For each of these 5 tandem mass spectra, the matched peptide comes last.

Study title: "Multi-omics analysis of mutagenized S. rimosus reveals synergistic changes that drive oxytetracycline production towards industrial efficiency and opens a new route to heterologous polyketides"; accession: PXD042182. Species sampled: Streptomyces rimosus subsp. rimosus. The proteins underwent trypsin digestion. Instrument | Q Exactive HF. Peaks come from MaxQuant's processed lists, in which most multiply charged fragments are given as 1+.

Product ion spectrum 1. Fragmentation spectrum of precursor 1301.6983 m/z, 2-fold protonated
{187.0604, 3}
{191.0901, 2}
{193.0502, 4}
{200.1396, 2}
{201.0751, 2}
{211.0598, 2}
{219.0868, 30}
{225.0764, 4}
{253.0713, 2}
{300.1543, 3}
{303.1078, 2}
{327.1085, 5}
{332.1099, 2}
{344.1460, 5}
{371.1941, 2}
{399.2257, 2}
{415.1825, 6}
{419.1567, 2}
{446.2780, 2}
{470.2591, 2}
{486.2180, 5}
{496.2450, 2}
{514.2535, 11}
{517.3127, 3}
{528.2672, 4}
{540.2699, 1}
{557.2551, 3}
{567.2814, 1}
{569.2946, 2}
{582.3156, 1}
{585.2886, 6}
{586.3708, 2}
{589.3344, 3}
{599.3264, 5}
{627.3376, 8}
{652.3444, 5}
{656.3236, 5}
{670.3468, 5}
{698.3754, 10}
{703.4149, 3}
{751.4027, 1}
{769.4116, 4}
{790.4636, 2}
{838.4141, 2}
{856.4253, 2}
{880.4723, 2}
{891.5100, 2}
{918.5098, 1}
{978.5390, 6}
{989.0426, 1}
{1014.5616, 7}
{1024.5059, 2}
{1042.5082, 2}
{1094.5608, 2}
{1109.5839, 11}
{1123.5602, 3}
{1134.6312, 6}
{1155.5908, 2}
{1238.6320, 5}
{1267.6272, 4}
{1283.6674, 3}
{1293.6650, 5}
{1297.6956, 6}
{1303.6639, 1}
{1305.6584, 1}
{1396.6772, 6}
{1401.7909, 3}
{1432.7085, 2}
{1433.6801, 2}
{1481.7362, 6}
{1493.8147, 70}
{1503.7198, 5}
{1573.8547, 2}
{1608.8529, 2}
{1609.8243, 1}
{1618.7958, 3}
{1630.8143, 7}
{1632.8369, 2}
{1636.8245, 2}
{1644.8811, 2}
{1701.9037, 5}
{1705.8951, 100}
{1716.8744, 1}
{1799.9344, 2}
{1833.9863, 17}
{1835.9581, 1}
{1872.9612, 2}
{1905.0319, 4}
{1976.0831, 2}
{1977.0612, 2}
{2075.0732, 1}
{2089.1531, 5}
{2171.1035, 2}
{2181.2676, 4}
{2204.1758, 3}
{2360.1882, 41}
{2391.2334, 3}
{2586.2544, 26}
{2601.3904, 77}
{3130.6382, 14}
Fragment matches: 586.37 (y6), 790.46 (y8 +GF), 891.51 (y9 +T), 978.54 (y10 +S), 1134.63 (y12 +GV), 1297.70 (y13 +Y), 1493.81 (y15 +PV), 1608.85 (y16 +D), 1705.90 (y17 +P), 1833.99 (y18 +K), 1905.03 (y19 +A), 1976.08 (y20 +A), 2089.15 (y21 +L), 2204.18 (y22 +D), 399.23 (b4), 514.25 (b5 +D), 627.34 (b6 +L), 698.38 (b7 +A), 769.41 (b8 +A), 1109.58 (b11 +KPD), 496.25 (b5-H2O), 751.40 (b8-H2O), 880.47 (b9-NH3), 200.14 (int(AK)), 300.15 (int(DLA)), 344.15 (int(IDD)), 371.19 (int(DLAA)), 415.18 (int(DDLA))
Candidate peptides:
1. AVIDDLAAKPDPVYGVSTGFGALAVR [0.99]
Calculated mass: 2601.3803 Da
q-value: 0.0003
Neutral mass: 2601.382 Da

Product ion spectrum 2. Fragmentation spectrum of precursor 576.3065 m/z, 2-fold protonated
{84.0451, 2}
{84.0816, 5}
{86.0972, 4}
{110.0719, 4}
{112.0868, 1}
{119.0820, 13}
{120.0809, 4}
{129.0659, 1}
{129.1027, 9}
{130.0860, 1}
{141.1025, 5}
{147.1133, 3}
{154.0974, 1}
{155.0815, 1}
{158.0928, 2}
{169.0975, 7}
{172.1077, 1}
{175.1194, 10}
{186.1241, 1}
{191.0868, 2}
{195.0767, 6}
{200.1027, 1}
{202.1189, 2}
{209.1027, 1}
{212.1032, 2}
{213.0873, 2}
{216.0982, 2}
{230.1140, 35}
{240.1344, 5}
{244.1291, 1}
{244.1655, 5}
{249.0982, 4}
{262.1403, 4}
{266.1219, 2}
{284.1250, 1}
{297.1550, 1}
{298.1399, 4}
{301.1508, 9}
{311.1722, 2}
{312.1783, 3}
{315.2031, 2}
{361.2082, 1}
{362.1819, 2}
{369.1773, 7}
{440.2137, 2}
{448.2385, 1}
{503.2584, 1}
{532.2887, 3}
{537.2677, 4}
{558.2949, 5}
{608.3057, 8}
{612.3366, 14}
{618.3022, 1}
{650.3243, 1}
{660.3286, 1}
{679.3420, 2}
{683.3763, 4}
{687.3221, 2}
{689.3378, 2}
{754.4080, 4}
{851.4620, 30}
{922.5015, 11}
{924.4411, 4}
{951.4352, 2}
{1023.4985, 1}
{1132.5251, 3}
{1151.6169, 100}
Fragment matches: 147.11 (y1 +K), 244.17 (y2 +P), 315.20 (y3 +A), 612.34 (y6 +PAE), 683.38 (y7 +A), 754.41 (y8 +A), 851.46 (y9 +P), 922.50 (y10 +A), 230.11 (b2 +TQ), 301.15 (b3 +A), 129.10 (y1-H2O), 130.09 (y1-NH3), 212.10 (b2-H2O), 213.09 (b2-NH3), 284.13 (b3-NH3), 202.12 (a2), 240.13 (int(APA)), 297.16 (int(QAP)), 298.14 (int(PAE)), 311.17 (int(APAA)), 369.18 (int(APAE)), 537.27 (int(PAAPAE)), 84.05 (imm E-H2O), 84.08 (imm K-NH3)
Candidate peptides:
1. TQAPAAPAEAPK [0.99]
Calculated mass: 1150.5982 Da
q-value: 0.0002
Neutral mass: 1150.598 Da

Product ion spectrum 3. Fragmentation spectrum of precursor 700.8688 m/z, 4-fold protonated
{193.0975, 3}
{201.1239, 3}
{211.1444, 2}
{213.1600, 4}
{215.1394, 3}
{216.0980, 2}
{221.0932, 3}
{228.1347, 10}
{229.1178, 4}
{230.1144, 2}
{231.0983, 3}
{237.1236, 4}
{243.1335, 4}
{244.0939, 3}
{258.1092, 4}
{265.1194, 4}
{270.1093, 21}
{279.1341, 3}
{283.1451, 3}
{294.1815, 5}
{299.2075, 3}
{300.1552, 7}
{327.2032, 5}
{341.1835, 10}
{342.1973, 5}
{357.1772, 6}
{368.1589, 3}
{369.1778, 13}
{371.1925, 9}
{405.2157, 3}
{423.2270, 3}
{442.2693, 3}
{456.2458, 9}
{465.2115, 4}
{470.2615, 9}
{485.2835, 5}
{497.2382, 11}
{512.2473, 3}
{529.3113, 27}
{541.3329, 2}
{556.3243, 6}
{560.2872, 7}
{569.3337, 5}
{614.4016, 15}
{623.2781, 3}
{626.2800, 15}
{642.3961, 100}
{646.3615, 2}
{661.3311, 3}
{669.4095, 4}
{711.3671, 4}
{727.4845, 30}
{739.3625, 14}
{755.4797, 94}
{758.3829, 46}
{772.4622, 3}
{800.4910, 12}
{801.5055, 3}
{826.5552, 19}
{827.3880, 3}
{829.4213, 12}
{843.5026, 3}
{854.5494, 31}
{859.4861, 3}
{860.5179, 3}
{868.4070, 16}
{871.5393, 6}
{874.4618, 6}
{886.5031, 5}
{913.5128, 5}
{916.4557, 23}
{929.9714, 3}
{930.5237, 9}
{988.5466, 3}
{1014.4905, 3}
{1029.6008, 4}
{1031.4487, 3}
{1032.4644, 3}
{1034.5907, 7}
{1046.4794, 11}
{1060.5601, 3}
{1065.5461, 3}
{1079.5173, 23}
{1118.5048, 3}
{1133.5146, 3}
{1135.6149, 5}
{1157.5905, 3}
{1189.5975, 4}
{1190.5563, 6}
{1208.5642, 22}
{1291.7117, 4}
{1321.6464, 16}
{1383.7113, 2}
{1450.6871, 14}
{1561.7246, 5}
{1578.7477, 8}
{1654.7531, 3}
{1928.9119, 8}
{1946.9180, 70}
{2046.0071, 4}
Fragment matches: 294.18 (y2 +FK), 423.23 (y3 +E), 560.29 (y4 +H), 661.33 (y5 +T), 758.38 (y6 +P), 829.42 (y7 +A), 916.46 (y8 +S), 1079.52 (y9 +Y), 1208.56 (y10 +E), 1321.65 (y11 +L), 1450.69 (y12 +E), 1578.75 (y13 +Q), 1946.92 (y17), 2046.01 (y18 +V), 529.31 (b5), 642.40 (b6 +I), 755.48 (b7 +I), 854.55 (b8 +V), 405.22 (y3-H2O), 1190.56 (y10-H2O), 1561.72 (y13-NH3), 1928.91 (y17-H2O), 1014.49 (y18-H2O^2), 614.40 (a6), 727.48 (a7), 826.56 (a8), 201.12 (int(TV)), 213.16 (int(IV)), 215.14 (int(EL-CO)), 228.13 (int(VQ)), 230.11 (int(QE-CO)), 243.13 (int(EL)), 258.11 (int(QE)), 270.11 (int(PGD)), 357.18 (int(VQE)), 368.16 (int(THE)), 369.18 (int(VPGD)), 371.19 (int(QEL)), 465.21 (int(PTHE)), 470.26 (int(VQEL)), 497.24 (int(PGDVQ)), 626.28 (int(PGDVQE))
Candidate peptides:
1. RTVTAIIVPGDVQELEYSAPTHEFK [0.99]
Calculated mass: 2799.4443 Da
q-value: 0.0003
Neutral mass: 2799.446 Da

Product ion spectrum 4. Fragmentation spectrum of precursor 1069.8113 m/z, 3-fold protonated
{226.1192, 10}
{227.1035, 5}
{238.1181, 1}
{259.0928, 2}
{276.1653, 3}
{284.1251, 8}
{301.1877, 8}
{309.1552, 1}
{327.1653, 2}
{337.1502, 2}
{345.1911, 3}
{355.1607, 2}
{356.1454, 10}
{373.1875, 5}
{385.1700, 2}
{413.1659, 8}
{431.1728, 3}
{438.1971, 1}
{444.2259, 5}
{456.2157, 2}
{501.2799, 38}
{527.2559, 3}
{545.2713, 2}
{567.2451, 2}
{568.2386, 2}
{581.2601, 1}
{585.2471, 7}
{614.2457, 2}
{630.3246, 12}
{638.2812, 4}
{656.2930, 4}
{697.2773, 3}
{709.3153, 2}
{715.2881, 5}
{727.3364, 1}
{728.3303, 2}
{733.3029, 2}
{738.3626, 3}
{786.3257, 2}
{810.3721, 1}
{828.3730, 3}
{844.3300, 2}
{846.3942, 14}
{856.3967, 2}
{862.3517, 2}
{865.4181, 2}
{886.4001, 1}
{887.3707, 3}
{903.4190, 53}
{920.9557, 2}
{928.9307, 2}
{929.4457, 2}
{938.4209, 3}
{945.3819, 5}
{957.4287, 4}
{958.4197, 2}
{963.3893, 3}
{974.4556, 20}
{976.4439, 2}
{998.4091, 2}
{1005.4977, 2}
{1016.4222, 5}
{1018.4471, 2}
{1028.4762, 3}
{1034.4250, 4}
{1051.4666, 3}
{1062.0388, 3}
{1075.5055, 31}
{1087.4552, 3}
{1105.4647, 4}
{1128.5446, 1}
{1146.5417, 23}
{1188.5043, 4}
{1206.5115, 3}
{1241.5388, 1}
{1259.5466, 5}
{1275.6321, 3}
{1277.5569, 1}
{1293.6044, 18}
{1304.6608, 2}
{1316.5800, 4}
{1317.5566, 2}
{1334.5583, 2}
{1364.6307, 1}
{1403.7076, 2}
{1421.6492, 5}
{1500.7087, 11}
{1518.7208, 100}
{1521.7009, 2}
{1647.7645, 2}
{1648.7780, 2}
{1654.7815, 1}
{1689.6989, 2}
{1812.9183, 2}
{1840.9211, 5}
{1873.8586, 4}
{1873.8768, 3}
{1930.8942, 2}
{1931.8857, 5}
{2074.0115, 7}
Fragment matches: 276.17 (y2 +TR), 501.28 (y5 +PGA), 630.32 (y6 +E), 846.39 (y8 +SE), 903.42 (y9 +G), 974.46 (y10 +A), 1075.51 (y11 +T), 1146.54 (y12 +A), 1293.60 (y13 +F), 1364.63 (y14 +A), 1421.65 (y15 +G), 1518.72 (y16 +P), 1647.76 (y17 +E), 1873.86 (y19 +PE), 1930.89 (y20 +G), 431.17 (b4), 733.30 (b8), 862.35 (b9 +E), 963.39 (b10 +T), 1034.43 (b11 +A), 1105.46 (b12 +A), 1206.51 (b13 +T), 1277.56 (b14 +A), 1334.56 (b15 +G), 1689.70 (b18 +PEE), 828.37 (y8-H2O), 886.40 (y9-NH3), 957.43 (y10-NH3), 1128.54 (y12-H2O), 1500.71 (y16-H2O), 928.93 (y19-NH3^2), 284.13 (b3-H2O), 413.17 (b4-H2O), 614.25 (b7-H2O), 715.29 (b8-H2O), 844.33 (b9-H2O), 945.38 (b10-H2O), 1016.42 (b11-H2O), 1087.46 (b12-H2O), 1188.50 (b13-H2O), 1259.55 (b14-H2O), 1316.58 (b15-H2O), 226.12 (int(AGP)), 227.10 (int(PE)), 259.09 (int(EE)), 327.17 (int(TAGP)), 355.16 (int(AGPE)), 356.15 (int(PEE)), 373.19 (int(PGAF)), 444.23 (int(PGAFA)), 545.27 (int(PGAFAT)), 581.26 (int(PEEPGA)), 1648.78 (y17 13C), 1931.89 (y20 13C)
Candidate peptides:
1. ETAESGGTETAATAGPEEPGAFATAGSEEPGATR [0.99]
Calculated mass: 3206.4124 Da
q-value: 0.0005
Neutral mass: 3206.412 Da

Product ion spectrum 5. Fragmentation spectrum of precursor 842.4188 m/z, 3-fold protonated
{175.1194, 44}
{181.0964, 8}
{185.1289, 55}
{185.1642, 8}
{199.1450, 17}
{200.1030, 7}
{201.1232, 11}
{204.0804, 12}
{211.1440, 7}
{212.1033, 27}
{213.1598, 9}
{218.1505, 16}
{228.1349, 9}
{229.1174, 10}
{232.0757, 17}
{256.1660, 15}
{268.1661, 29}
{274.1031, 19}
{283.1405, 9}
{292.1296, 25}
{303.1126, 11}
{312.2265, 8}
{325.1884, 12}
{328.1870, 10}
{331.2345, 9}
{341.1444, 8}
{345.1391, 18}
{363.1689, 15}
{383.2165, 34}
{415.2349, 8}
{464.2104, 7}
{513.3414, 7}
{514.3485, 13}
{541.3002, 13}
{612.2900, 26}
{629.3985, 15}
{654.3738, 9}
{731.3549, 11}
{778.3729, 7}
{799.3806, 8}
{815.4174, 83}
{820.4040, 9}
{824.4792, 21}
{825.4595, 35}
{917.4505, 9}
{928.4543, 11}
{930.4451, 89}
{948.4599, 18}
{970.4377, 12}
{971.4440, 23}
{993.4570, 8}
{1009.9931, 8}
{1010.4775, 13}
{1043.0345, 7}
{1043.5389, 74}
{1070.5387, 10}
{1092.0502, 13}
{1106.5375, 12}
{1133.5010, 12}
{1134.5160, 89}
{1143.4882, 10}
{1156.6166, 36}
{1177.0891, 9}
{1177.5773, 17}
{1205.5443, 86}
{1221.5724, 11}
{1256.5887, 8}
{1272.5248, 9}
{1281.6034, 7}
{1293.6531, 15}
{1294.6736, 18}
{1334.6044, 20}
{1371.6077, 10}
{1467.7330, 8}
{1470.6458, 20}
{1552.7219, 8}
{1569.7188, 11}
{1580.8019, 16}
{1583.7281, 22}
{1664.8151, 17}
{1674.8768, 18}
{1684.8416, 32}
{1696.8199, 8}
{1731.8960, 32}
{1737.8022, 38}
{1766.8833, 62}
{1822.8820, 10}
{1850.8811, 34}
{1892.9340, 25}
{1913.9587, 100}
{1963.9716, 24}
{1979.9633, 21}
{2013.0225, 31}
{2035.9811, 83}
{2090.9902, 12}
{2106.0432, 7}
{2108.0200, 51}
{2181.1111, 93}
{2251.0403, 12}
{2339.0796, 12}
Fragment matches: 218.15 (y2 +AK), 331.23 (y3 +I), 629.40 (y6 +ANL), 1467.73 (y13), 1580.80 (y14 +L), 1766.88 (y15 +W), 1913.96 (y16 +F), 2013.02 (y17 +V), 2181.11 (y19 +PA), 1177.09 (y21^2 +GD), 345.14 (b4), 201.12 (y2-NH3), 212.10 (b3-H2O), 268.17 (int(PAV)), 274.10 (int(TGD)), 341.14 (int(GDPA)), 415.23 (int(PAVF))
Candidate peptides:
1. ATGDPAVFWLDEDRAHDANLIAK [0.90]
Calculated mass: 2524.2347 Da
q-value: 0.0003
Neutral mass: 2524.235 Da